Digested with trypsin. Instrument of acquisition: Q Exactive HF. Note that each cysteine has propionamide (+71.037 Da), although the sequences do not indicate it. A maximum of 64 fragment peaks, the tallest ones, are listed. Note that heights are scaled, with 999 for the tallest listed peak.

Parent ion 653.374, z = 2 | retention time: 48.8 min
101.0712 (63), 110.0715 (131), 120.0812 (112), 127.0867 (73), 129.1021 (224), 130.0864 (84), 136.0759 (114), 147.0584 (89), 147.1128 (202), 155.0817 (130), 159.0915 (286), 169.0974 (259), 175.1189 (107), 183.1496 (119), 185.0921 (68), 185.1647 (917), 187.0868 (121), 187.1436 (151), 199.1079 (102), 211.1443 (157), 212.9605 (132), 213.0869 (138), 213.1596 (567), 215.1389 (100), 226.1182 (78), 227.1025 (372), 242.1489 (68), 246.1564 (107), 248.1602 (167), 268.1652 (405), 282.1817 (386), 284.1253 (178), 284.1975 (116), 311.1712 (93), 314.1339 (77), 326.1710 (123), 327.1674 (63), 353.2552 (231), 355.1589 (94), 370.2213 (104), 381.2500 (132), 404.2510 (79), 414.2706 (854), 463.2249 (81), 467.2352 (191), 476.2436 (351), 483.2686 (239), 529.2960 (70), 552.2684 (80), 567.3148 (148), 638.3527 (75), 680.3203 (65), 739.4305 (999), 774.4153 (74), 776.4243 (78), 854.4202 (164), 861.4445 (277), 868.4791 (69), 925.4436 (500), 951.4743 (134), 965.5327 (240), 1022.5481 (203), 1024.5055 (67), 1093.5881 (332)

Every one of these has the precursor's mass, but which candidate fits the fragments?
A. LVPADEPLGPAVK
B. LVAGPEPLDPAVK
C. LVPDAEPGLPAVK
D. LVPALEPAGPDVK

Answer: B
Matches (b and y ions) = 5 for A, 13 for B, 4 for C and 4 for D.

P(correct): 99%
Fragment assignments: y7 = 739.4305; a2 = 185.1647; y4 = 414.2706; b2 = 213.1596; int(PAV) = 268.1652; int(PE) = 227.1025; y11 = 1093.5881; int(PA) = 169.0974; y9 = 965.5327; y9 2+ = 483.2686; y1-H2O = 129.1021; y10 = 1022.5481; y1 = 147.1128; int(GPE) = 284.1253; int(PL) = 211.1443; b6 = 567.3148; int(DP) = 213.0869; int(GP) = 155.0817; int(PLD) = 326.1710; int(PL-CO) = 183.1496; b3 = 284.1975; y7 2+ = 370.2213; int(PE-CO) = 199.1079; int(AGPE) = 355.1589; y1-NH3 = 130.0864; int(PEPLD) = 552.2684; int(AGP) = 226.1182; int(GP-CO) = 127.0867; y5 = 529.2960; y8 = 868.4791; int(DP-CO) = 185.0921